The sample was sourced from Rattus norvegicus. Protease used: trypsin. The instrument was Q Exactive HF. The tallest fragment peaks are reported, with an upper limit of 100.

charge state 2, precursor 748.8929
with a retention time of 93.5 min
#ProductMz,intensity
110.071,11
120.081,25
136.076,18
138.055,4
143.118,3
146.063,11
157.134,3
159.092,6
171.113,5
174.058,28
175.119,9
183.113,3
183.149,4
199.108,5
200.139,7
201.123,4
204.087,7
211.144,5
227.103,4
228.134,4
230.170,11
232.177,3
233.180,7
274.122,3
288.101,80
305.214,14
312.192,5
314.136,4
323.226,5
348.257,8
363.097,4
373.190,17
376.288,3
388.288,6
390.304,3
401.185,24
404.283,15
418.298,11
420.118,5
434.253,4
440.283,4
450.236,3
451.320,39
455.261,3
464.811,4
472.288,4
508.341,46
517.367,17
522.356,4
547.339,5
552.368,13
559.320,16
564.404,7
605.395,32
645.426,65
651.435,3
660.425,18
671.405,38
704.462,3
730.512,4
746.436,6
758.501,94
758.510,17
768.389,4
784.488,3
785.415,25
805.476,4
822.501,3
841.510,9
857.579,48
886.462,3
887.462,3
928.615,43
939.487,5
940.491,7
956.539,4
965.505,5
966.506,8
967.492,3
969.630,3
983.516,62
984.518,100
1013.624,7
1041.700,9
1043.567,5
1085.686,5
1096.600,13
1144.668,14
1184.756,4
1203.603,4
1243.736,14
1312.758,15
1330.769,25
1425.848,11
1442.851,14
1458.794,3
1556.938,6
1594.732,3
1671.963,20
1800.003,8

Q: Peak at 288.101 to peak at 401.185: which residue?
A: The gap comes to 113.084. The residue that fits is leucine or isoleucine (L/I), residue mass 113.084.

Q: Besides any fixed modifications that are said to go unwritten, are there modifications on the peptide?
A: Yes, the following: acetylation on the N-terminus.

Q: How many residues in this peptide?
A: Its length is 13 residues.

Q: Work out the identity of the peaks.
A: a1 = 146.06, b1 = 174.06, y1 = 175.12, b2 = 288.10, internal LPT = 312.19, internal PES = 314.14, a3 = 373.19, b3 = 401.19, y4-NH3 = 455.26, y4 = 472.29, y5 = 559.32, y7-NH3 = 768.39, y7 = 785.42, y8 = 886.46, y8 iso1 = 887.46, y9-H2O = 965.51, y9 = 983.52, y10 = 1096.60, b11-H2O = 1203.60

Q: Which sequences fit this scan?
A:
#1 (ac)-MNLLPTPESPVTR: confident, 99%
Likely interfering peptide: (tmtpro)-ELLVPLTSSMYVPGK(tmtpro) [z=3] - y1 = 451.32, y2 = 508.34, b2 = 547.34, y3 = 605.40, b3 = 660.43, y4 = 704.46, b6 = 969.63